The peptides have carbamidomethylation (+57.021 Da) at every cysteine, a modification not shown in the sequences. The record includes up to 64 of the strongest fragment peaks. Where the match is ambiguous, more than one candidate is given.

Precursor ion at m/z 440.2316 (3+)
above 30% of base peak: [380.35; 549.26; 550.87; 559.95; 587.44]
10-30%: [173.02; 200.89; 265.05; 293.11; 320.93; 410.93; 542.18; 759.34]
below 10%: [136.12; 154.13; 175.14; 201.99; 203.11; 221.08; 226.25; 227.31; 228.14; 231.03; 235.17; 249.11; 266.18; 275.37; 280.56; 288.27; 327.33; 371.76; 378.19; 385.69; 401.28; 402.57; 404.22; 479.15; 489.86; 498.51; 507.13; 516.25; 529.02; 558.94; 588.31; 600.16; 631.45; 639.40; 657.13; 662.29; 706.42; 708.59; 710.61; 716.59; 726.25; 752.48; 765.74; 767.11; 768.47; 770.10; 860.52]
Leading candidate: SLGSNTPINM(ox)IR
Confidence: almost certain, 99%
Could also be: none
PTMs: oxidation on M10
Mass error: +1.4 ppm
Share of listed intensity explained: 62%
Cleavages seen: 6 of 11
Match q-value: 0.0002
From protein: Small ribosomal subunit protein uS5 (rpsE, P21467)
Position in protein: 127-138
Protein's organism: Bacillus subtilis
Ion assignments:
ion	m/z
a2	173.02
y1	175.14
b2	200.89
b6^2	280.56
y2	288.27
y6^2	380.35
b8^2	385.69
b10^2	516.25
b6-H2O	542.18
y4	549.26
y10-H2O^2	550.87
y10^2	559.95
b7	657.13
y5	662.29
y6	759.34

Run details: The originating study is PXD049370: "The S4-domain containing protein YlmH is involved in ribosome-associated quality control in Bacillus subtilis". The biological material was derived from Bacillus subtilis subsp. subtilis str. 168. FLAG-tagged protein pulled down with anti-FLAG M2 beads from LB-grown cells, SDS-PAGE, in-gel trypsin digestion, C18 cleanup; Easy-nLC 1200, 50 cm C18 column, 60 min gradient, Q Exactive Plus, HCD, label-free. Recorded for this sample: strain: 168; material: cells; medium: LB; extract: anti-FLAG affinity pull-down, in-gel tryptic digest. Cleaved with trypsin. Measured on Q Exactive Plus. Fragment m/z values are accurate only to about 0.5.